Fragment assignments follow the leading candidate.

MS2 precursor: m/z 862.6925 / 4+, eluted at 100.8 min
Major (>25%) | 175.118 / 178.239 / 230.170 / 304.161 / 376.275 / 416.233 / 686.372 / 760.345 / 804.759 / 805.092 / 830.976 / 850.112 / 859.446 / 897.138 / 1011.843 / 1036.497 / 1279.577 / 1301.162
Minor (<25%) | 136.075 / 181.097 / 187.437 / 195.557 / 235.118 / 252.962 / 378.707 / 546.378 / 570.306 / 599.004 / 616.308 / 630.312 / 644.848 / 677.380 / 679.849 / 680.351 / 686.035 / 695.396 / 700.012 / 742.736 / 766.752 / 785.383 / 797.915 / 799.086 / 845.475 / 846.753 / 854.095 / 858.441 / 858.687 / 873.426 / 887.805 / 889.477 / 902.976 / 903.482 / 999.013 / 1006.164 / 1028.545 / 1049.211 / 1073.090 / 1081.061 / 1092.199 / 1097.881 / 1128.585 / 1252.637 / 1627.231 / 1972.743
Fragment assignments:
175.118,y1 +R
304.161,y2 +E
760.345,y6
873.426,y7 +I
1036.497,y8 +Y
1279.577,y11 +GAD
416.233,b2 +(+229.16)-AD
630.312,b9²⁺
679.849,b10²⁺ +V
570.306,b13³⁺ +PRP
1028.545,b16²⁺ +IPH
686.035,b16³⁺
742.736,b18³⁺ +IG
804.759,b20³⁺ +AD
797.915,b12-NH3²⁺
902.976,b14-NH3²⁺
858.441,prec-NH3⁴⁺
136.075,Y immonium
230.170,cleaved tag
680.351,b10²⁺ M+1
686.372,b16³⁺ M+1
805.092,b20³⁺ M+1
858.687,prec-NH3⁴⁺ M+1
903.482,b14-NH3²⁺ M+1
Call: (+229.16)-ADFREPNAEVPRPIPHIGADYIPTEEER [90%]
Modified residues: a TMT 6/10/11-plex tag on the N-terminus
Chemical formula: C150[13C]4H236N41[15N]O48
Theoretical neutral mass: 3446.7422 Da
Error: -0.4 ppm
Intensity explained: 47%
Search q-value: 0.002
Residues whose order the peaks leave open: A1-D2, F3-E9, P11-P13, I14-H16, A19-D20, P23-E26

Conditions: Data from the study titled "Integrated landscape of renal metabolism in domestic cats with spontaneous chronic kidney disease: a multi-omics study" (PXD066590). The sample is from Felis catus. The digestion used trypsin. Spectrometer: Orbitrap Fusion Lumos.